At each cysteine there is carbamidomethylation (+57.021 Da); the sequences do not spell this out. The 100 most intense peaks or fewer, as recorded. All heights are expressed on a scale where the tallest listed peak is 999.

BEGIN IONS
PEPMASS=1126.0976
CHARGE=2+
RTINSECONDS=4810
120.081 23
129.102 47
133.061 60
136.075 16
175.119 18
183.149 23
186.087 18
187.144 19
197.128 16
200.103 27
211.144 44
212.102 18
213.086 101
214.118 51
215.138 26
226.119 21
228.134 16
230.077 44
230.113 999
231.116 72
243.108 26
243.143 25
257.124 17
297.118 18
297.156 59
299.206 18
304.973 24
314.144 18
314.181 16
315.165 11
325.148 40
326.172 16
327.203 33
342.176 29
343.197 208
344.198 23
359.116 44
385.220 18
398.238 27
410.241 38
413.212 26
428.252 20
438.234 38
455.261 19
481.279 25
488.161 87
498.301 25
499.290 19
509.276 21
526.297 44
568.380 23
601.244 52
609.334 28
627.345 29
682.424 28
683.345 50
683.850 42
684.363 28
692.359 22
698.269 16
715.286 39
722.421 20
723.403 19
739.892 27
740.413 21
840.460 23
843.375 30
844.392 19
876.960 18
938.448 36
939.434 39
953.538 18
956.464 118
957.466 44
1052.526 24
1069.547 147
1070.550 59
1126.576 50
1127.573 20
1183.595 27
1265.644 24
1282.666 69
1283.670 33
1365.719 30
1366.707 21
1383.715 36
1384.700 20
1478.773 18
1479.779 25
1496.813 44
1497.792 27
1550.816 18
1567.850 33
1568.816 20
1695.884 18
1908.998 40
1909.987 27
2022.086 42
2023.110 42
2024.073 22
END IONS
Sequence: NDEELNKLLGGVTIAQGGVLPN (0.99)
Modified residues: none; Molecular formula: C97H163N27O34; Calculated mass: 2250.1856 Da; Error: -2.2 ppm; Peptide ends: one end was not made by the enzyme; Order not shown by the fragments: N1-D2, G18-V19
Matched peaks: 133.061 is y1+, 183.149 is internal LP-CO, 186.087 is internal QG, 187.144 is internal TI-CO, 197.128 is internal TI-H2O, 200.103 is internal AQ, 211.144 is internal LP, 212.102 is y2-H2O+, 213.086 is y2-NH3+, 214.118 is internal GGV, 215.138 is internal TI, 228.134 is internal LN, 230.077 is b2+, 230.113 is y2+, 231.116 is y2+ 13C, 243.108 is internal QGG, 243.143 is internal NK, 257.124 is internal AQG, 314.144 is internal AQGG, 315.165 is internal GGVT, 326.172 is y3-NH3+, 327.203 is internal LGGV, 342.176 is internal QGGV, 343.197 is y3+, 344.198 is y3+ 13C, 359.116 is b3+, 488.161 is b4+, 499.290 is y5+, 601.244 is b5+, 683.345 is b13-H2O++, 683.850 is b13-H2O++ 13C, 684.363 is y7+, 692.359 is b13++, 698.269 is b6-NH3+, 715.286 is b6+, 739.892 is b14-H2O++, 843.375 is b7+, 876.960 is b17++, 938.448 is b8-H2O+, 939.434 is b8-NH3+, 956.464 is b8+, 957.466 is b8+ 13C, 1052.526 is b9-NH3+, 1069.547 is b9+, 1070.550 is b9+ 13C, 1183.595 is b11+, 1265.644 is b12-NH3+, 1282.666 is b12+, 1283.670 is b12+ 13C, 1383.715 is b13+, 1478.773 is b14-H2O+, 1479.779 is b14-NH3+, 1496.813 is b14+, 1550.816 is b15-NH3+, 1567.850 is b15+, 1695.884 is b16+, 1908.998 is b19+, 1909.987 is b19+ 13C, 2022.086 is b20+

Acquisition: The sample material stems from Mus musculus. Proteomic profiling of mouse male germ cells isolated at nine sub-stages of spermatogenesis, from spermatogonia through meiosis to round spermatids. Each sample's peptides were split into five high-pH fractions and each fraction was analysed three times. Conditions of this sample: material: male germ cells; fraction: fraction 3. The protease used was trypsin. The fragmentation method was HCD, and the measurements were made on Q Exactive HF.